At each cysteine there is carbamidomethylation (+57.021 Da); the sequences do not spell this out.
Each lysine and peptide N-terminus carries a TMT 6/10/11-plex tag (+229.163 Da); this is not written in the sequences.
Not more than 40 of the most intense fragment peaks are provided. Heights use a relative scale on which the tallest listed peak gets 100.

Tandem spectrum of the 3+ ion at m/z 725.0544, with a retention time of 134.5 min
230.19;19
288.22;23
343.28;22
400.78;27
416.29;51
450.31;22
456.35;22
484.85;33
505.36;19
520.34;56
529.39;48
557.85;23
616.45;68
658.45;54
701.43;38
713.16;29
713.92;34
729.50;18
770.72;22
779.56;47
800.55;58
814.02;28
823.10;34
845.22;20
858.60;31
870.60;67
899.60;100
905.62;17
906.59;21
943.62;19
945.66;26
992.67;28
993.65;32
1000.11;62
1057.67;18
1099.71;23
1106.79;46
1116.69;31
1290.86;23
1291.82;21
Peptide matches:
1. DCPVVVSAGNSELSLQLR, probability 0.99
PTMs: only the fixed ones
Molecular formula: C89[13C]4H158N25[15N]O31S
Intensity explained: 70%
Bond coverage: 14 of 17
Taxon: Homo sapiens
Measured neutral mass: 2172.141 Da
Matched peaks: 288.22 = y(2) | 400.78 = b(5)^2 | 416.29 = y(3) | 450.31 = b(6)^2 | 505.36 = b(2) | 529.39 = y(4) | 557.85 = b(9)^2 | 616.45 = y(5) | 658.45 = b(11)^2 | 701.43 = b(4) | 713.92 = b(12)-H2O^2 | 729.50 = y(6) | 770.72 = b(13)-H2O^2 | 779.56 = b(13)^2 | 800.55 = b(5) | 814.02 = b(14)-H2O^2 | 823.10 = b(14)^2 | 858.60 = y(7) | 870.60 = b(15)-H2O^2 | 899.60 = b(6) | 943.62 = b(16)^2 | 945.66 = y(8) | 1000.11 = b(17)^2 | 1057.67 = b(8) | 1116.69 = y(10)

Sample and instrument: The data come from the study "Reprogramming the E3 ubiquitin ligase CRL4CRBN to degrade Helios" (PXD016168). The analysed material came from Homo sapiens. Sample conditions: run type: fraction series; strain: Jurkat; material: cells; health: T-cell acute lymphoblastic leukemia cell line; time: 4 hours; tmt channels: vehicle (DMSO) x3, ALV1 1 µM, ALV2 1 µM; fraction: 16. Peptides were produced with trypsin as the protease. Acquired on Orbitrap Fusion Lumos with CID. Expect fragment mass errors of up to 0.5 m/z.